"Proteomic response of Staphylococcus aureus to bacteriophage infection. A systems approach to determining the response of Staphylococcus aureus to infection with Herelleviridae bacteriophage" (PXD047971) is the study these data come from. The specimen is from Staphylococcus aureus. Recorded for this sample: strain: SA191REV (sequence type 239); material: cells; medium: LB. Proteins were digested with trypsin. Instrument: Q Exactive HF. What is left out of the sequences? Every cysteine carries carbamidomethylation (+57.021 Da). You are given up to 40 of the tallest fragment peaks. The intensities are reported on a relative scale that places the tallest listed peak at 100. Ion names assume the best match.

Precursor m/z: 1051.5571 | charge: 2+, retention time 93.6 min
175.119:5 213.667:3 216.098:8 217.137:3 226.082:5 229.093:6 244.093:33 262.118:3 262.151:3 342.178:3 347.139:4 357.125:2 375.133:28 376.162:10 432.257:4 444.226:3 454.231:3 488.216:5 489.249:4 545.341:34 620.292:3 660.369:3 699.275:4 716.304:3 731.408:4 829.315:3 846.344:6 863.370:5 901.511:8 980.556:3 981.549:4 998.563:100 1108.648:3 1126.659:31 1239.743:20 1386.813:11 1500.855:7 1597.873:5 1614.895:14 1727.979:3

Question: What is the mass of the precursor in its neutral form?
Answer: Taking the proton mass 1.00728 off the m/z and then multiplying by 2 gives 2101.100 Da.

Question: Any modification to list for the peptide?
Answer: Negative.

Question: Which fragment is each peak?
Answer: 175.119 (y1), 262.151 (y2), 432.257 (y4), 545.341 (y5), 660.369 (y6), 731.408 (y7), 901.511 (y9), 998.563 (y10), 1126.659 (y11), 1239.743 (y12), 1386.813 (y13), 1500.855 (y14), 1614.895 (y15), 1727.979 (y16), 244.093 (b2), 375.133 (b3), 488.216 (b4), 716.304 (b6), 863.370 (b7), 980.556 (y10-H2O), 1108.648 (y11-H2O), 1597.873 (y15-NH3), 226.082 (b2-H2O), 357.125 (b3-H2O), 699.275 (b6-NH3), 846.344 (b7-NH3), 216.098 (a2), 347.139 (a3), 229.093 (int NN), 262.118 (int NF), 342.178 (int INN), 376.162 (int NNF), 454.231 (int PGLAD), 489.249 (int INNF)

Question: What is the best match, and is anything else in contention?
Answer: NEMINNFIKPGLADLAVSR, secure

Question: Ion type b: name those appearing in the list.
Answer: b2, b3, b4, b6 and b7.